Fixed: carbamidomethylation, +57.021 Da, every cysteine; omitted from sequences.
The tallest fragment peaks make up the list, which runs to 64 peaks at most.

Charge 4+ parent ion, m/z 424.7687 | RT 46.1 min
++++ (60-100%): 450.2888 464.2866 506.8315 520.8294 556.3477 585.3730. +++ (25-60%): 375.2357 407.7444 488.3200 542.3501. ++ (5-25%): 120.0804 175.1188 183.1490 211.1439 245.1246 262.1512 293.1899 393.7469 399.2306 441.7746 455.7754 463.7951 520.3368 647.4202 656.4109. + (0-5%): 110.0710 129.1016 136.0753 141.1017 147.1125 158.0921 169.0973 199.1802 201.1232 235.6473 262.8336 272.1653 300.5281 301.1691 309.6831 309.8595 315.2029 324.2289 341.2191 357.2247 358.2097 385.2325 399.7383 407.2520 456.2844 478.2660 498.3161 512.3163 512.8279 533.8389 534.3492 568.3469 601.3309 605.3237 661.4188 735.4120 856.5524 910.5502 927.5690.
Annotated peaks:
y1 +R: 175.1188
y2 +S: 262.1512
y3 +L: 375.2357
y4 +L: 488.3200
y5 +P: 585.3730
y5(2+): 293.1899
y6 +A: 656.4109
b5(2+): 309.6831
b6(2+) +P: 358.2097
b7(2+) +V: 407.7444
b7(3+): 272.1653
b8 +L: 927.5690
b8(2+): 464.2866
b8(3+): 309.8595
b9(2+) +I: 520.8294
b10(2+) +A: 556.3477
b12(2+) +PL: 661.4188
y1-NH3: 158.0921
y2-NH3: 245.1246
y3-H2O: 357.2247
y5-NH3: 568.3469
b5-NH3: 601.3309
b5-NH3(2+): 301.1691
b7-NH3(2+): 399.2306
b8-NH3(2+): 455.7754
b9-NH3(2+): 512.3163
internal AP-CO: 141.1017
internal AP: 169.0973
internal PL-CO: 183.1490
internal LS: 201.1232
internal PL: 211.1439
internal PLL: 324.2289
H immonium: 110.0710
Shortlist:
* RAPHRPVLIAPLLSR (0.99)
Mods: none
Intensity explained: 66%
Bonds covered: 10 of 14
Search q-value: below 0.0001
Source protein: Transmembrane protein (TGME49_246580, A0A125YJ87)
Location: 172-186
Organism: Toxoplasma gondii
Residues the ladder does not order: R1-R5

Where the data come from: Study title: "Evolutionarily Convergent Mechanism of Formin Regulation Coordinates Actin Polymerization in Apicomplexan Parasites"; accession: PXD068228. Source species: Toxoplasma gondii ME49. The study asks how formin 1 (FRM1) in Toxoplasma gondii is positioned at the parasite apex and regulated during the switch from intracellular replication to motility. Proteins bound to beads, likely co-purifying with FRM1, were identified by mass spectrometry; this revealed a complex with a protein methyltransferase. Cleaved with trypsin. Tandem mass spectra were obtained on Orbitrap Eclipse.